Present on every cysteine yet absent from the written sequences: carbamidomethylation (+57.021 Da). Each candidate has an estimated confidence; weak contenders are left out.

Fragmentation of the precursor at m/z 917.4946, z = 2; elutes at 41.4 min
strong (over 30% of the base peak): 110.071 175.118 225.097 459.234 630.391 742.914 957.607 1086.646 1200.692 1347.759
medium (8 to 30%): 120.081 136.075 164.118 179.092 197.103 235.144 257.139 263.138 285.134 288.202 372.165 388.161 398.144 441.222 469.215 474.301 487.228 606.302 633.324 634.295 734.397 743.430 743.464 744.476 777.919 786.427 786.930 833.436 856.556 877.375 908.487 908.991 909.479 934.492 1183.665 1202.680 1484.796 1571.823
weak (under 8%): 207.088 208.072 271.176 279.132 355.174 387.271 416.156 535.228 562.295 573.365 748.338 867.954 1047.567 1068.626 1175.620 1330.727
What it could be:
1. VYSHFNETLLGVSVIR (0.99)
Matched intensity: 83% | Backbone bonds with an ion: 14 of 15 | Protein: Multidrug resistance-associated protein 1 (ABCC1, P33527) | Location: 1151-1166 | Organism: Homo sapiens | Stretches of unproven order: none
Assignments:
* 110.07 = immonium H
* 120.08 = immonium F
* 136.08 = immonium Y
* 175.12 = y1
* 197.10 = SH-CO internal
* 207.09 = SH-H2O internal
* 225.10 = SH internal
* 235.14 = a2
* 257.14 = HF-CO internal
* 263.14 = b2
* 271.18 = y2-NH3
* 285.13 = HF internal
* 288.20 = y2
* 372.17 = SHF internal
* 387.27 = y3
* 388.16 = YSH internal
* 459.23 = a4
* 469.22 = b4-H2O
* 474.30 = y4
* 487.23 = b4
* 535.23 = YSHF internal
* 573.37 = y5
* 606.30 = a5
* 630.39 = y6
* 634.30 = b5
* 734.40 = y13-NH3²⁺
* 742.91 = y13²⁺
* 748.34 = b6
* 777.92 = y14-NH3²⁺
* 786.43 = y14²⁺
* 786.93 = y14²⁺+i
* 856.56 = y8
* 867.95 = y15²⁺
* 877.38 = b7
* 908.49 = precursor-H2O²⁺
* 908.99 = precursor-H2O²⁺+i
* 957.61 = y9
* 1068.63 = y10-H2O
* 1086.65 = y10
* 1183.67 = y11-NH3
* 1200.69 = y11
* 1330.73 = y12-NH3
* 1347.76 = y12

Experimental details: Species: Homo sapiens. Recorded for this sample: run type: fraction series; strain: HCCLM3; material: cells; health: hepatocellular carcinoma; method: Q Exactive, data-dependent LC-MS/MS. Method used for fragmentation: HCD.